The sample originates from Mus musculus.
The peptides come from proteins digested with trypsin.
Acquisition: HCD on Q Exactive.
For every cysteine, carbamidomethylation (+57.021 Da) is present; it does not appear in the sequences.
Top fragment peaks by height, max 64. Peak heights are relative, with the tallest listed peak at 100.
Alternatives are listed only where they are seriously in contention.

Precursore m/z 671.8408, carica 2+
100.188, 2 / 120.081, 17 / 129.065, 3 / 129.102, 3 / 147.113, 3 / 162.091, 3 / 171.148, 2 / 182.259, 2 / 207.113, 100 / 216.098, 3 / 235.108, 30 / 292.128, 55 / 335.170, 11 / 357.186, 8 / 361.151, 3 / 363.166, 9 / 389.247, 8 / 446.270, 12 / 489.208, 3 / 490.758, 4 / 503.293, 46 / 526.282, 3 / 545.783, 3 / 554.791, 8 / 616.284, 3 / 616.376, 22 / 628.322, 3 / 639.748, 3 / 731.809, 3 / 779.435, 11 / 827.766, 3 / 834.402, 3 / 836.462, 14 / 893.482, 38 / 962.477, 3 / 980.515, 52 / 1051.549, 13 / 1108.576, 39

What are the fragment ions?
147.113 (y1 +K); 389.247 (y2 +K(+114.04)); 446.270 (y3 +G); 503.293 (y4 +G); 616.376 (y5 +I); 779.435 (y6 +Y); 836.462 (y7 +G); 893.482 (y8 +G); 980.515 (y9 +S); 490.758 (y9^2); 1051.549 (y10 +A); 526.282 (y10^2); 1108.576 (y11 +G); 554.791 (y11^2); 628.322 (y12^2 +F); 235.108 (b2 +SF); 292.128 (b3 +G); 363.166 (b4 +A); 129.102 (y1-H2O); 545.783 (y11-H2O^2); 489.208 (b6-H2O); 207.113 (a2); 335.170 (a4); 129.065 (internal GA); 216.098 (internal GAS); 357.186 (internal GGK(+114.04)); 120.081 (Imm-F)

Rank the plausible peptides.
SFGASGGYIGGK(+114.04)K, almost certain

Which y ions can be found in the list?
y1, y2, y3, y4, y5, y6, y7, y8, y9, y10, y11 and y12.

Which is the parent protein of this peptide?
Serine palmitoyltransferase 2 (Sptlc2, P97363), residues 378 to 390; it is shared, with other genes numbering 1.

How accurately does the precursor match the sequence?
From the calculated m/z, 671.8411, an error of -0.5 ppm follows.

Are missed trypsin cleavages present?
None were missed.